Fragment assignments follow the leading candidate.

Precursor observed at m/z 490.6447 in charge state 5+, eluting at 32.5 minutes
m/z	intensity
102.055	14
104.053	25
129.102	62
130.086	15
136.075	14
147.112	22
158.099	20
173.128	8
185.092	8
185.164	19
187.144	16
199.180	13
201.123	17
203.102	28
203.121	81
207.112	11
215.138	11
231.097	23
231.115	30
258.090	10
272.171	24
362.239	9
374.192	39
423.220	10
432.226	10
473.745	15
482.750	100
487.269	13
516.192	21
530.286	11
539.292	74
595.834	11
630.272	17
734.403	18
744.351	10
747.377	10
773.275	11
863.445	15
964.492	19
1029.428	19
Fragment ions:
102.055,E immonium
104.053,M immonium
129.102,y1-H2O
130.086,y1-NH3
147.112,y1
185.092,int(PS)
187.144,int(IT-CO)
203.102,int(TE-CO)
203.121,a2
215.138,int(IT)
231.097,int(TE)
231.115,b2
258.090,int(PC[+57.0215])
362.239,y3
423.220,y7-H2O 2+
432.226,y7 2+
473.745,y8-H2O 2+
482.750,y8 2+
487.269,b4
516.192,int(PSESD)
530.286,y9-H2O 2+
539.292,y9 2+
595.834,y10 2+
630.272,b11 2+
734.403,y6
744.351,b6
863.445,y7
964.492,y8
Proposed peptides:
1. MVKQPC[+57.0215]PSESDIITEEDKSKK, probability 99%
Modified residues: carbamidomethylation on C6; Molecular formula: C102H173N27O38S2; Cleavages seen: 10 of 20; Organism: Homo sapiens; Neutral mass: 2448.187 Da; Order not shown by the fragments: M1-V2, K3-Q4, P5-C6, P7-D11, E16-K18, S19-K20

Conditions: The biological material was derived from Homo sapiens. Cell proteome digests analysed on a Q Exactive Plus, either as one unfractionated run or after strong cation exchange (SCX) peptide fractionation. Sample details: method: strong cation exchange fractionation; extract: strong cation exchange peptide fraction; fraction: SCX fraction 5. The protease used was trypsin. These are HCD spectra.